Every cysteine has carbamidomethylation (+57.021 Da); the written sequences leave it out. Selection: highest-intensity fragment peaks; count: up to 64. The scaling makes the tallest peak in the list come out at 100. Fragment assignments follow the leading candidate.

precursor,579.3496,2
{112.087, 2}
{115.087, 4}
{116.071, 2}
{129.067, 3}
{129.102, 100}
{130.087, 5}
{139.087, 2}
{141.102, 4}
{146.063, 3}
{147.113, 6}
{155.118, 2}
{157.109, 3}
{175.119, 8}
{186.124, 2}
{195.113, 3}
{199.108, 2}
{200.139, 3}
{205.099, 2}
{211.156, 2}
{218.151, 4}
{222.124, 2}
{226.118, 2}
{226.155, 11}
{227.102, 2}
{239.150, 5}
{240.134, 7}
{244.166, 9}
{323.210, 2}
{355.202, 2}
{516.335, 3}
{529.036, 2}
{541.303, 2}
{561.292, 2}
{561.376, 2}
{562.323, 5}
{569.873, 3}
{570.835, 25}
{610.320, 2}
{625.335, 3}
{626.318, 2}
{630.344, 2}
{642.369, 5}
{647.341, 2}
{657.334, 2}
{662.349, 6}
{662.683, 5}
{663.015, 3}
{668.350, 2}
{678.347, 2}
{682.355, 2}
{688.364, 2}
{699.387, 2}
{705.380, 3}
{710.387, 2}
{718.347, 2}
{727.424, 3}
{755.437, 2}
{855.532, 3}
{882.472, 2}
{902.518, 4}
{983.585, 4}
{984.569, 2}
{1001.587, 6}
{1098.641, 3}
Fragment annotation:
m/z 112.09: R-NH3 immonium
m/z 157.11: y1-H2O+
m/z 175.12: y1+
m/z 239.15: b2-NH3+
m/z 516.34: b4+
m/z 570.84: precursor-NH3++
m/z 625.34: y5-NH3+
m/z 642.37: y5+
m/z 710.39: b6-NH3+
m/z 727.42: b6+
m/z 755.44: y6+
m/z 855.53: b7+
m/z 902.52: y7+
m/z 983.59: b8+
m/z 984.57: y8-NH3+
m/z 1001.59: y8+
Putative peptide: RVFLPNKQR (confidence 99%)
PTMs: none
Elemental formula: C52H88N18O12
Mass error: +1.5 ppm
Bond coverage: 7 of 8
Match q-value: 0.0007
Neutral mass: 1156.685 Da
Residues the ladder does not order: P5-N6

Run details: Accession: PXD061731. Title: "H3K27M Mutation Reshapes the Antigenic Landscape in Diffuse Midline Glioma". Species sampled: Homo sapiens. Sample conditions: strain: BT245; material: cells; genotype: H3K27M knockout (mutant H3F3A allele disrupted); health: diffuse midline glioma, H3K27-altered; treatment: untreated; medium: tumour stem medium; extract: HLA class I immunoprecipitation (W6/32). A protease was not used on the sample before the peptides were measured. Instrument and fragmentation method: Orbitrap Exploris 480, HCD.